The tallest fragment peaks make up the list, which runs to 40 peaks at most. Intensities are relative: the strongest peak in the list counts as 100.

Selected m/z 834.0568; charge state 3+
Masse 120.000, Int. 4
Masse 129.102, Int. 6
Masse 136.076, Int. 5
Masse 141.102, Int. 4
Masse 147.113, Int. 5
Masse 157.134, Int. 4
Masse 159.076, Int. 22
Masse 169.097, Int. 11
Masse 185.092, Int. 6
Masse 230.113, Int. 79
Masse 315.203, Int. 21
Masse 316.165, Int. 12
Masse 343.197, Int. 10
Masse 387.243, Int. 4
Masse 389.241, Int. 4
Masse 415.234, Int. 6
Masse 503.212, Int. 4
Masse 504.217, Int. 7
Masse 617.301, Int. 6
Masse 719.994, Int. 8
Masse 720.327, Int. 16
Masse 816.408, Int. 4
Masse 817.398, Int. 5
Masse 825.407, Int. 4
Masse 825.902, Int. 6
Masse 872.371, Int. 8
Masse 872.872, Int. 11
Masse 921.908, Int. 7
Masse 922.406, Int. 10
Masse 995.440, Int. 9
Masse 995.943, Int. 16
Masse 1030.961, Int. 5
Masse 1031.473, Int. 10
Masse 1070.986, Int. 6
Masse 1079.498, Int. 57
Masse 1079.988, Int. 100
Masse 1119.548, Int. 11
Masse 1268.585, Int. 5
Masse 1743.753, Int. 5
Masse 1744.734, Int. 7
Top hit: TGAIPAFVGEC(cam)ESYQKDEELEK [high]
Calculated mass: 2499.1475 Da; Error: +0.4 ppm; Intensity explained: 48%; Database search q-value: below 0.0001; Stretches of unproven order: T1-G2, G9-E19, L20-E21
Interpreted peaks:
y1-H2O	129.102
immonium Y	136.076
int PA-CO	141.102
y1	147.113
b2	159.076
int PA	169.097
b3	230.113
a4	315.203
int PAF	316.165
b4	343.197
y3	389.241
int PAFV	415.234
y14++	872.371
y14++ isotope	872.872
y15++	921.908
y15++ isotope	922.406
y16++	995.440
y16++ isotope	995.943
y17++	1030.961
y14	1743.753

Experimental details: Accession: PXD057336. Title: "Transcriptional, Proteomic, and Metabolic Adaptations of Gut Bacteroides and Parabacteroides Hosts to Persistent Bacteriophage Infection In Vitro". Protease for the digest: trypsin. Data were collected with HCD fragmentation on Orbitrap Exploris 480.